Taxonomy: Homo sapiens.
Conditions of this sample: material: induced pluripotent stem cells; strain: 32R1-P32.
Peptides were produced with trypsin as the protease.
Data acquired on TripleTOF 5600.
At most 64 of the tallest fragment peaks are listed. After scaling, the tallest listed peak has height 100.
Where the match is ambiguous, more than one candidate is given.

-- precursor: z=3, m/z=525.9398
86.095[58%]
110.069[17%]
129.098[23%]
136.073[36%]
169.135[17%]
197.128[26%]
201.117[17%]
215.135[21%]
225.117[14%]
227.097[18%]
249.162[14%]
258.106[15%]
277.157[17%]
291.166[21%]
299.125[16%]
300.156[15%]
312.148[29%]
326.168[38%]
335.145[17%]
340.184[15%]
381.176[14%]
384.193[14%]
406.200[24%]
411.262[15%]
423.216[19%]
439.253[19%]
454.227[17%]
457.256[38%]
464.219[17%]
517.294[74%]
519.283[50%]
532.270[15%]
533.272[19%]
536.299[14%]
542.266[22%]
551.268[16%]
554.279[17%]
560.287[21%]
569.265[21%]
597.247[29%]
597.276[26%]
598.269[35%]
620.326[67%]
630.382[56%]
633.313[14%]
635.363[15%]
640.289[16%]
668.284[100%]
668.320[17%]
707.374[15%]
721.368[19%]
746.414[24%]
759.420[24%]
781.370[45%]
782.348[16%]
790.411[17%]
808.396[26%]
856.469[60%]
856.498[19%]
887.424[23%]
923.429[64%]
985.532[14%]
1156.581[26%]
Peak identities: imm. L/I at 86.095, y3 at 291.166, b3-H2O at 326.168, y4 at 406.200, internal TLPV at 411.262, b4-H2O at 439.253, y5 at 519.283, b5-H2O at 536.299, y11-H2O^2 at 551.268, y11^2 at 560.287, y6 at 620.326, y7 at 721.368, y8 at 808.396, y9 at 923.429
Sequence: ELTLPVDSTTLDGSK, probability 99%
Error: -4.0 ppm; Protein match: Dyslexia-associated protein KIAA0319-like protein (KIAA0319L, Q8IZA0); Protein positions: 608-622; Taxon: Homo sapiens; Residues whose order the peaks leave open: E1-L4, P5-V6, G13-K15